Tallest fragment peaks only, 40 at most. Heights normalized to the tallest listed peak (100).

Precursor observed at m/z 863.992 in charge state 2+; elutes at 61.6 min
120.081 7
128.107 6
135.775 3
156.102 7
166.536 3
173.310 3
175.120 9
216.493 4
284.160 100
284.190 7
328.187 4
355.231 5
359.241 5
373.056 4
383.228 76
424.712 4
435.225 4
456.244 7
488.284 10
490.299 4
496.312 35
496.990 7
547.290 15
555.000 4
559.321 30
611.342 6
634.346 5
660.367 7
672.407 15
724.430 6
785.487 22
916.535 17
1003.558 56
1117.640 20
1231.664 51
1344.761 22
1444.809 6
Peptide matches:
1) [+42.0106]-IQVIDISMILAEAIR [99%]
Modifications: acetylation on the N-terminus
Chemical formula: C77H135N19O23S
Share of listed intensity explained: 82%
Precursor neutral mass: 1725.969 Da
Stretches of unproven order: A13-I14
Peak identities:
120.081 7 none
128.107 6 a1
135.775 3 none
156.102 7 b1
166.536 3 none
173.310 3 none
175.120 9 y1
216.493 4 none
284.160 100 b2
284.190 7 none
328.187 4 internal VID
355.231 5 a3
359.241 5 y3
373.056 4 none
383.228 76 b3
424.712 4 none
435.225 4 none
456.244 7 internal QVID
488.284 10 y4
490.299 4 none
496.312 35 b4
496.990 7 none
547.290 15 none
555.000 4 none
559.321 30 y5
611.342 6 b5
634.346 5 none
660.367 7 none
672.407 15 y6
724.430 6 b6
785.487 22 y7
916.535 17 y8
1003.558 56 y9
1117.640 20 none
1231.664 51 y11
1344.761 22 y12
1444.809 6 none

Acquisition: Taxon: Homo sapiens. Proteolysis: trypsin. Fragmented using HCD.